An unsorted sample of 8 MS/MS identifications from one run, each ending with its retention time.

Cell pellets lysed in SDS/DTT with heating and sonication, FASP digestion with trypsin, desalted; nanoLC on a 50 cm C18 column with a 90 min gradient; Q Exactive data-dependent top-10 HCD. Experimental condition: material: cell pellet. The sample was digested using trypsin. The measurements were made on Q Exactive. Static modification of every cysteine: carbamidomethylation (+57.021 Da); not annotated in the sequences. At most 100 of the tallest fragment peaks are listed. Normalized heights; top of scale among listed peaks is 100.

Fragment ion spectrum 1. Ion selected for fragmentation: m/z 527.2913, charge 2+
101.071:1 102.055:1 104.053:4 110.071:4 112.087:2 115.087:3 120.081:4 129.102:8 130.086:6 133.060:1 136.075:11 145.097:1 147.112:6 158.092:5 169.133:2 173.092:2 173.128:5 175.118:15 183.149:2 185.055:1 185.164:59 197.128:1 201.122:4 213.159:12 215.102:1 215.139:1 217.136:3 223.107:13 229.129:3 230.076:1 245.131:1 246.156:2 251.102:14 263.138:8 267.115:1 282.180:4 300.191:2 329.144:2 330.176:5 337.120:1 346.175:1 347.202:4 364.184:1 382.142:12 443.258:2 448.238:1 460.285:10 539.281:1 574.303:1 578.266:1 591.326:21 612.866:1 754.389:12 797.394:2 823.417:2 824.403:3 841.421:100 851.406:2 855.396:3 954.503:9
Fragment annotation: 175.118 y1, 246.156 y2, 347.202 y3, 460.285 y4, 591.326 y5, 754.389 y6, 841.421 y7, 954.503 y8, 213.159 b2, 300.191 b3, 158.092 y1-NH3, 229.129 y2-NH3, 330.176 y3-NH3, 443.258 y4-NH3, 574.303 y5-NH3, 823.417 y7-H2O, 282.180 b3-H2O, 185.164 a2, 145.097 TA-CO internal, 173.092 TA internal, 173.128 IS-CO internal, 197.128 LT-H2O internal, 201.122 IS internal, 215.139 LT internal, 217.136 ML-CO internal, 223.107 SY-CO internal, 245.131 ML internal, 251.102 SY internal, 346.175 ISY-H2O internal, 364.184 ISY internal, 382.142 SYM internal, 104.053 Imm-M, 112.087 Imm-R-NH3, 136.075 Imm-Y
Peptide: VISYMLTAR
Match confidence: 0.99
Also possible: n/a
Eluted at 49.0 min

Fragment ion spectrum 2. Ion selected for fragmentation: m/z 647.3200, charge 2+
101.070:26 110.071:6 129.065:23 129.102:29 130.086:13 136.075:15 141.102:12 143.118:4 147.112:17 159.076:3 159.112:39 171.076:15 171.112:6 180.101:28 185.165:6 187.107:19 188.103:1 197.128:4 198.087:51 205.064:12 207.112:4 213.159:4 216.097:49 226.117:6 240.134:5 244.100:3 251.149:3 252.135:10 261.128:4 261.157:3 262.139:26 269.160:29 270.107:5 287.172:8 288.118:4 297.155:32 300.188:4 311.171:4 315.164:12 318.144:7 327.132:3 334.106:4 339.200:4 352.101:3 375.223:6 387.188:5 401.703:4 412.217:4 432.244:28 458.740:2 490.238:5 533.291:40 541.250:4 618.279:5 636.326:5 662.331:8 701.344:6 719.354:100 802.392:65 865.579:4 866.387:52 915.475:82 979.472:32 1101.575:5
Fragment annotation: 147.112 y1, 262.139 y2, 375.223 y3, 432.244 y4, 533.291 y5, 662.331 y6, 719.354 y7, 866.387 y8, 979.472 y9, 490.238 y9 2+, 129.065 b2, 216.097 b3, 315.164 b4, 129.102 y1-H2O, 130.086 y1-NH3, 701.344 y7-H2O, 802.392 y8-CH4SO, 915.475 y9-CH4SO, 1101.575 y11-CH4SO, 198.087 b3-H2O, 297.155 b4-H2O, 101.070 a2, 188.103 a3, 287.172 a4, 143.118 GL-CO internal, 159.076 AS internal, 159.112 SV-CO internal, 171.112 GL internal, 185.165 VL-CO internal, 187.107 SV internal, 205.064 M[Oxidation]G internal, 213.159 VL internal, 261.128 LM[Oxidation] internal, 270.107 GET-H2O internal, 288.118 GET internal, 300.188 SVL internal, 318.144 LM[Oxidation]G internal, 334.106 M[Oxidation]GE internal, 387.188 TGLD internal
Peptide: GASVLM[Oxidation]GETGLDK
Match confidence: 0.99
Also possible: n/a
Eluted at 40.5 min

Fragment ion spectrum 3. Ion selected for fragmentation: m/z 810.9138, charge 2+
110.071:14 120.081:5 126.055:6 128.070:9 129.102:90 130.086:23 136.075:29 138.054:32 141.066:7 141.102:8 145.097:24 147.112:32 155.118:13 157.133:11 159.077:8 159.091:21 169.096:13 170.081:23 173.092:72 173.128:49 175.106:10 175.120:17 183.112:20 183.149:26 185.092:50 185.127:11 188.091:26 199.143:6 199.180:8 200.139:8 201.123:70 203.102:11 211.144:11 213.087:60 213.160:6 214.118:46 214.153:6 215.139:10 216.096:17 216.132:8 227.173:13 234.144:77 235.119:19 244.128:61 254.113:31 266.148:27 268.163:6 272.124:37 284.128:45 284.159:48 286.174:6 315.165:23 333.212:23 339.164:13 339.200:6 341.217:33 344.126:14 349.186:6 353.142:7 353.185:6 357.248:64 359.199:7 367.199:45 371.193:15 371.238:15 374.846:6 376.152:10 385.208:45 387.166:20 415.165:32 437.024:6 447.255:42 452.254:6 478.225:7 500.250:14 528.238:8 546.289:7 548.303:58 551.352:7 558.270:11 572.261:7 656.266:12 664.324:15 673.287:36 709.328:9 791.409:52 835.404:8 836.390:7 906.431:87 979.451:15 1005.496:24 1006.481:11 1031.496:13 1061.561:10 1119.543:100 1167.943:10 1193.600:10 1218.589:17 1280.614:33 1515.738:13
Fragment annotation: 147.112 y1, 234.144 y2, 333.212 y3, 447.255 y4, 548.303 y5, 791.409 y7, 906.431 y8, 1005.496 y9, 1119.543 y10, 201.123 b2, 129.102 y1-H2O, 130.086 y1-NH3, 216.132 y2-H2O, 183.112 b2-H2O, 284.159 b3-H2O, 385.208 b4-H2O, 173.128 a2, 272.124 VDG internal, 315.165 TVN internal, 159.091 Imm-W
Peptide: LSTTVNVDGWTNVSK
Match confidence: 0.99
Also possible: n/a
Eluted at 53.6 min

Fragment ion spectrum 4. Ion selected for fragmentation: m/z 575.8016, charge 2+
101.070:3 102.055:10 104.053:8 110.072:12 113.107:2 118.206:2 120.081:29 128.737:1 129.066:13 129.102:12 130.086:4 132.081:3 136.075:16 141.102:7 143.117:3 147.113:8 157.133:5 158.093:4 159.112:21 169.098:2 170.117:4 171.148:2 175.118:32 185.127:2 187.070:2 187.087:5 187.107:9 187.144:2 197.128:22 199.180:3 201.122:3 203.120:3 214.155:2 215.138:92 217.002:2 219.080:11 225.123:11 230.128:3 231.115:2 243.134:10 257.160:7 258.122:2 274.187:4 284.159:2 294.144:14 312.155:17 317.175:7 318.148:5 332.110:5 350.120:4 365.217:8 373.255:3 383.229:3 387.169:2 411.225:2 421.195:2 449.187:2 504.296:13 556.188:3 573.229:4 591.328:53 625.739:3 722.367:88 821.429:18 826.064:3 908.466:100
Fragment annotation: 175.118 y1, 274.187 y2, 373.255 y3, 504.296 y4, 591.328 y5, 722.367 y6, 821.429 y7, 411.225 y7 2+, 908.466 y8, 243.134 b2, 158.093 y1-NH3, 257.160 y2-NH3, 225.123 b2-H2O, 312.155 b3-H2O, 102.055 a1, 215.138 a2, 159.112 SV-CO internal, 169.098 SV-H2O internal, 187.107 SV internal, 201.122 IS internal, 203.120 VM-CO internal, 219.080 MS internal, 231.115 VM internal, 318.148 SVM internal, 332.110 MSM-H2O internal, 350.120 MSM internal, 449.187 VMSM internal, 104.053 Imm-M
Peptide: EISVMSMVVR
Match confidence: 0.99
Also possible: n/a
Eluted at 61.1 min

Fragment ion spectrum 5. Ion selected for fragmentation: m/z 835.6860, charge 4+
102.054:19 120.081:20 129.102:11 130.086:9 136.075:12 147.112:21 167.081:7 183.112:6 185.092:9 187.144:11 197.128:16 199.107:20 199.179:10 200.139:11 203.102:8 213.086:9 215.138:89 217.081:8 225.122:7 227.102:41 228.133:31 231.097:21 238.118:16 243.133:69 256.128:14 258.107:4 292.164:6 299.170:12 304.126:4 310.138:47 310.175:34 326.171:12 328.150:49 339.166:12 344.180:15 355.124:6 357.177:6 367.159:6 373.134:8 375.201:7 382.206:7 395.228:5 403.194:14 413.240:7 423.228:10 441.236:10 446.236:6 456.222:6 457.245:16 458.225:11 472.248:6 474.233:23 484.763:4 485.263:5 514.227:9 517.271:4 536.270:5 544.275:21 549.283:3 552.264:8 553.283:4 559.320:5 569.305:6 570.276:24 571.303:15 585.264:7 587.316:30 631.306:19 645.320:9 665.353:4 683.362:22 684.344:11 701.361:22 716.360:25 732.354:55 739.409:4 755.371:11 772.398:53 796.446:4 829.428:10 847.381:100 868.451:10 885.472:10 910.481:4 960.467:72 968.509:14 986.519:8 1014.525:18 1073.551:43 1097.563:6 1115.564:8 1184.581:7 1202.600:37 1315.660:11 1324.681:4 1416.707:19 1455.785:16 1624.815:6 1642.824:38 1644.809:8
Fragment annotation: 147.112 y1, 310.175 y2, 457.245 y3, 544.275 y4, 631.306 y5, 732.354 y6, 847.381 y7, 960.467 y8, 1073.551 y9, 1202.600 y10, 1315.660 y11, 1416.707 y12, 1642.824 y14, 243.133 b2, 645.320 b6, 716.360 b7, 1014.525 b10, 129.102 y1-H2O, 130.086 y1-NH3, 292.164 y2-H2O, 1184.581 y10-H2O, 1624.815 y14-H2O, 225.122 b2-H2O, 215.138 a2, 167.081 PS-H2O internal, 185.092 PS internal, 199.107 EP-CO internal, 200.139 LN-CO internal, 203.102 TE-CO internal, 213.086 TE-H2O internal, 217.081 DT internal, 227.102 EP internal, 228.133 LN internal, 231.097 TE internal, 238.118 PSA-H2O internal, 256.128 PSA internal, 299.170 ALN internal, 310.138 PET-H2O internal, 326.171 LTE-H2O internal, 328.150 PET internal, 339.166 ELN-H2O internal, 344.180 LTE internal, 357.177 ELN internal, 403.194 PSAF internal, 441.236 LPET internal, 446.236 FALN internal, 458.225 TELN internal, 474.233 PSAFA internal, 570.276 PETLE internal, 587.316 PSAFAL internal, 683.362 PETLEL internal, 102.054 Imm-E, 120.081 Imm-F, 136.075 Imm-Y
Peptide: IEPSAFALNALTELNLPETLELIDTSSFYK
Match confidence: 0.98
Also possible: n/a
Eluted at 99.6 min

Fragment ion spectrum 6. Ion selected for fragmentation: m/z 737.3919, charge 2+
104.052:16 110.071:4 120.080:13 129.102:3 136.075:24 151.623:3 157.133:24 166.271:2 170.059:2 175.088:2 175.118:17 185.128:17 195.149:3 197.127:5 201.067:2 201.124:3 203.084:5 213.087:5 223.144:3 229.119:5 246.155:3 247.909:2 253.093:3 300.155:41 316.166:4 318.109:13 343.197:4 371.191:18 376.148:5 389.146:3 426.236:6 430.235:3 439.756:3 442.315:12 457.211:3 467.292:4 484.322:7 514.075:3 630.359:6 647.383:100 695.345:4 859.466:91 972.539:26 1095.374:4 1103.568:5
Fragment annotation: 175.118 y1, 484.322 y4, 647.383 y5, 859.466 y7, 430.235 y7 2+, 972.539 y8, 185.128 b2, 300.155 b3, 371.191 b4, 467.292 y4-NH3, 630.359 y5-NH3, 157.133 a2, 343.197 a4, 175.088 AM-CO internal, 197.127 PV internal, 201.124 LD-CO internal, 203.084 AM internal, 213.087 PD internal, 229.119 LD internal, 316.166 AML internal, 318.109 DAM internal, 376.148 PDY internal, 457.211 MLPD internal, 104.052 Imm-M, 136.075 Imm-Y
Peptide: ALDAMLPDYPVIR
Match confidence: 0.99
Also possible: n/a
Eluted at 66.7 min

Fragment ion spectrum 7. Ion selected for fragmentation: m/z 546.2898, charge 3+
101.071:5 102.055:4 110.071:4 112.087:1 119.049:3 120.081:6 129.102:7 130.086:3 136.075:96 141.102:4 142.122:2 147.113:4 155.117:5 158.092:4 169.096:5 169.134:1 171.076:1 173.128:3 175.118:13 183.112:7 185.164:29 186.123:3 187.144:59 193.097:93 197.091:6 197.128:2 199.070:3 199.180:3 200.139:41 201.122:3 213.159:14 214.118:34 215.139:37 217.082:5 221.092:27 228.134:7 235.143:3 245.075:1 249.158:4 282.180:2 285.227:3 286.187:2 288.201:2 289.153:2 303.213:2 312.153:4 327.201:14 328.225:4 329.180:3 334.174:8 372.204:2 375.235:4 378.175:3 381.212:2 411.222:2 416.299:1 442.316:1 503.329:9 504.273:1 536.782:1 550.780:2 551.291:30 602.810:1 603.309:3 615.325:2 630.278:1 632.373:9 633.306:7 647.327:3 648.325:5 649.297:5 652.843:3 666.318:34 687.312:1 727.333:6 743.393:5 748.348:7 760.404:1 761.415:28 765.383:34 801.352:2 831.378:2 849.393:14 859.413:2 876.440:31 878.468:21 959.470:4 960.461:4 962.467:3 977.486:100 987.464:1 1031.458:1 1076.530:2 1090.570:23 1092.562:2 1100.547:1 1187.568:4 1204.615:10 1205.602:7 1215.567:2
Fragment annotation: 147.113 y1, 303.213 y2, 416.299 y3, 503.329 y4, 632.373 y5, 381.212 y6 2+, 977.486 y8, 1090.570 y9, 1204.615 y10, 602.810 y10 2+, 221.092 b2, 334.174 b3, 761.415 b7, 876.440 b8, 129.102 y1-H2O, 130.086 y1-NH3, 286.187 y2-NH3, 200.139 y3-NH3 2+, 372.204 y6-H2O 2+, 959.470 y8-H2O, 960.461 y8-NH3, 536.782 y9-H2O 2+, 859.413 b8-NH3, 193.097 a2, 173.128 SL-CO internal, 183.112 SL-H2O internal, 185.164 IV-CO internal, 186.123 VN-CO internal, 187.144 IT-CO internal, 197.128 IT-H2O internal, 199.070 TD-H2O internal, 201.122 SL internal, 213.159 IV internal, 214.118 VN internal, 215.139 IT internal, 217.082 TD internal, 228.134 NI internal, 245.075 DE internal, 327.201 IVN internal, 329.180 NIT internal, 102.055 Imm-E, 112.087 Imm-R-NH3, 136.075 Imm-Y
Peptide: GYIVNITDEESLRK
Match confidence: 0.99
Also possible: n/a
Eluted at 47.9 min

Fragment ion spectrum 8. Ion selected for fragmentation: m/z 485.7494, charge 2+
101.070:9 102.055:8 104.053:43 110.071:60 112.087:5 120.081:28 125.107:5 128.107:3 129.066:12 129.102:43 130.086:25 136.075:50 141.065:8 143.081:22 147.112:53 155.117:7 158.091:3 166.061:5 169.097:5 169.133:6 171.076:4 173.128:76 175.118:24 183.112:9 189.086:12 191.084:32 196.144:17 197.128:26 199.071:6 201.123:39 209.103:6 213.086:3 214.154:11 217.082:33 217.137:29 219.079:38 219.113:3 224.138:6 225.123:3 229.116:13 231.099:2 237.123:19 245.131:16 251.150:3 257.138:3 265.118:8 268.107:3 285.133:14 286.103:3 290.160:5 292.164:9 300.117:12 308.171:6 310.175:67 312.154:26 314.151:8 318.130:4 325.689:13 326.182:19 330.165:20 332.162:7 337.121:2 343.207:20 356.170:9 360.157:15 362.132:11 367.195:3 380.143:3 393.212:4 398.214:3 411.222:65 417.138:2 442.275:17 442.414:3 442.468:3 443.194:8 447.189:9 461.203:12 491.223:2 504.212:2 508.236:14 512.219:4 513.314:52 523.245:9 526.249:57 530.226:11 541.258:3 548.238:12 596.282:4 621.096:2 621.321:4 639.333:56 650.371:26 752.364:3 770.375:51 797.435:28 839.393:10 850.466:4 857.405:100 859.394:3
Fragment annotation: 147.112 y1, 310.175 y2, 411.222 y3, 526.249 y4, 639.333 y5, 770.375 y6, 857.405 y7, 201.123 b2, 332.162 b3, 129.102 y1-H2O, 130.086 y1-NH3, 292.164 y2-H2O, 393.212 y3-H2O, 508.236 y4-H2O, 621.321 y5-H2O, 752.364 y6-H2O, 839.393 y7-H2O, 183.112 b2-H2O, 314.151 b3-H2O, 173.128 a2, 189.086 DT-CO internal, 191.084 SM-CO internal, 199.071 DT-H2O internal, 217.082 DT internal, 217.137 MI-CO internal, 219.079 SM internal, 229.116 ID internal, 237.123 TY-CO internal, 245.131 MI internal, 265.118 TY internal, 312.154 IDT-H2O internal, 330.165 IDT internal, 360.157 MID internal, 362.132 DTY-H2O internal, 380.143 DTY internal, 447.189 SMID internal, 461.203 MIDT internal, 104.053 Imm-M, 136.075 Imm-Y
Peptide: ISMIDTYK
Match confidence: 0.99
Also possible: n/a
Eluted at 43.3 min